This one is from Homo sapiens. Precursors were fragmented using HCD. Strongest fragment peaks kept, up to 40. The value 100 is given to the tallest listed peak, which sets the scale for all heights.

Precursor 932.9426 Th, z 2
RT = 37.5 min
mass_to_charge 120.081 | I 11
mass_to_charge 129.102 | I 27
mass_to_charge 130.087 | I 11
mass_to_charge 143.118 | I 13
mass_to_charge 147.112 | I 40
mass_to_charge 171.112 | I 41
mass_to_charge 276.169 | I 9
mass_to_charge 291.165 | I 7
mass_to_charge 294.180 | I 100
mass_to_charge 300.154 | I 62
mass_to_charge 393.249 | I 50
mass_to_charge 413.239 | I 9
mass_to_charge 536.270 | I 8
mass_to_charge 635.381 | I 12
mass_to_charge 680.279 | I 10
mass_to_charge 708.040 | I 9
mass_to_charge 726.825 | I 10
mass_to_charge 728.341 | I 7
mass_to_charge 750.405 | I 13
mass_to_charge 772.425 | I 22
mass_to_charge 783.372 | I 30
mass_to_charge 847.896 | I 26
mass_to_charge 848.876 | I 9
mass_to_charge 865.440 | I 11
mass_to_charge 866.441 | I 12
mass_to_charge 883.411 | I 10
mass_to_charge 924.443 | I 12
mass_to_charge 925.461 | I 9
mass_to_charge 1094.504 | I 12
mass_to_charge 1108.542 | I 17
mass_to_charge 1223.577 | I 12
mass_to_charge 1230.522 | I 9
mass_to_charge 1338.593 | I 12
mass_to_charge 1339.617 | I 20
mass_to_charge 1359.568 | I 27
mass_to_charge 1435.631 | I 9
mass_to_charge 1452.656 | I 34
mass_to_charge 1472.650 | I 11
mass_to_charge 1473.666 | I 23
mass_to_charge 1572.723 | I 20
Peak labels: 147.112 y1; 294.180 y2; 393.249 y3; 635.381 y5; 750.405 y6; 865.440 y7; 1108.542 y9; 1223.577 y10; 1338.593 y11; 1452.656 y12; 726.825 y12^2; 783.372 y13^2; 847.896 y14^2; 883.411 y15^2; 171.112 b2; 300.154 b3; 413.239 b4; 1230.522 b11; 1359.568 b12; 680.279 b12^2; 1472.650 b13; 129.102 y1-H2O; 130.087 y1-NH3; 276.169 y2-H2O; 1435.631 y12-NH3; 143.118 a2; 924.443 precursor-NH3^2; 120.081 immonium F; 866.441 y7 13C
Hits:
#1 VAELNDDDKDDEIVFK	0.99
PTMs: none | Error: -1.7 ppm | Intensity explained: 82% | Protein's organism: Homo sapiens | Observed mass: 1863.871 Da | Residues whose order the peaks leave open: D8-K9